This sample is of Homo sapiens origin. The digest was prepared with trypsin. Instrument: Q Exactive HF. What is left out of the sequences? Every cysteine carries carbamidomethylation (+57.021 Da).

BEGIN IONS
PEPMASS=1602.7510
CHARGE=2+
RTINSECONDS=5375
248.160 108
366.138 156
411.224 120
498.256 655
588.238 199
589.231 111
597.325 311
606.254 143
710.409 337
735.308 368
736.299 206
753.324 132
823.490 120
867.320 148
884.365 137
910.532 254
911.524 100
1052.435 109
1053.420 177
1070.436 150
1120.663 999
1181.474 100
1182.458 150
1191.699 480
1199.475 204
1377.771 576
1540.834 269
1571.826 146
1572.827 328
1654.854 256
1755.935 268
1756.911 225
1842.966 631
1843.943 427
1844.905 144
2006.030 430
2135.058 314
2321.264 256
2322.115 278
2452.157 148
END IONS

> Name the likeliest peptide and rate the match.
EYANQFMWEYSTNYGQ[Deamidated]APLSLLVSYTK
Confidence: 0.95

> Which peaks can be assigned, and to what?
248.160 [y2], 411.224 [y3], 498.256 [y4], 588.238 [b5-H2O], 589.231 [b5-NH3], 597.325 [y5], 606.254 [b5], 710.409 [y6], 735.308 [b6-H2O], 736.299 [b6-NH3], 753.324 [b6], 823.490 [y7], 867.320 [b7-NH3], 884.365 [b7], 910.532 [y8], 1052.435 [b8-H2O], 1053.420 [b8-NH3], 1070.436 [b8], 1120.663 [y10], 1181.474 [b9-H2O], 1182.458 [b9-NH3], 1191.699 [y11], 1199.475 [b9], 1377.771 [y13], 1540.834 [y14], 1654.854 [y15], 1755.935 [y16], 1842.966 [y17], 2006.030 [y18], 2135.058 [y19], 2452.157 [y21]